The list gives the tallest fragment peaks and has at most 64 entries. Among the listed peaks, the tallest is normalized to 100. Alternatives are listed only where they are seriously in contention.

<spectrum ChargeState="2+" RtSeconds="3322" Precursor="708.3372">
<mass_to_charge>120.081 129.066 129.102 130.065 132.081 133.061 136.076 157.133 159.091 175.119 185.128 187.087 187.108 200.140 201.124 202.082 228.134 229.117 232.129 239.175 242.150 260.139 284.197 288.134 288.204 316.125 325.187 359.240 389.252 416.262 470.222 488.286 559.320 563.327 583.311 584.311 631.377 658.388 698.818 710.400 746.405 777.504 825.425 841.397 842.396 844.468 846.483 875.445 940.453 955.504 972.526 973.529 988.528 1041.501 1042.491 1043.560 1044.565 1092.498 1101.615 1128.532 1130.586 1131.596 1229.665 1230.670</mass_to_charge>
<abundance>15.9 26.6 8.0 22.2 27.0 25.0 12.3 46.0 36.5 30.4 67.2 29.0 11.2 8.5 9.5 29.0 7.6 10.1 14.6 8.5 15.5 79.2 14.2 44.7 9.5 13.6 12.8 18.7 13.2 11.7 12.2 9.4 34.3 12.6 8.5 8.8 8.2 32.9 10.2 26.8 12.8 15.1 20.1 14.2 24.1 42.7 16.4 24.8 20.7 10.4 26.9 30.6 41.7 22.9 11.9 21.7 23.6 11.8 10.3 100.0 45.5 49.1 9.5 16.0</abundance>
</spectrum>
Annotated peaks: 175.119 = y1+ +R | 288.204 = y2+ +L | 416.262 = y4+ +AG | 563.327 = y5+ +F | 710.400 = y6+ +F | 825.425 = y7+ +D | 940.453 = y8+ +D | 1041.501 = y9+ +T | 1128.532 = y10+ +S | 288.134 = b2+ +TW | 260.139 = a2+ | 242.150 = internal AGL | 120.081 = Imm-F | 159.091 = Imm-W
Proposed peptide: TWSTDDFFAGLR
Probability correct: 99%
PTMs: none
Share of listed intensity explained: 30%
Backbone bonds with an ion: 9 of 11
Source protein: WD repeat-containing protein 55 (WDR55, Q9H6Y2)
Position in protein: 352-363
Organism: Homo sapiens
Order not fixed by the main ion series: T1-W2, A9-G10

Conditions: This sample is of Homo sapiens origin. The proteins were cleaved with trypsin. Measured on Q Exactive HF (HCD).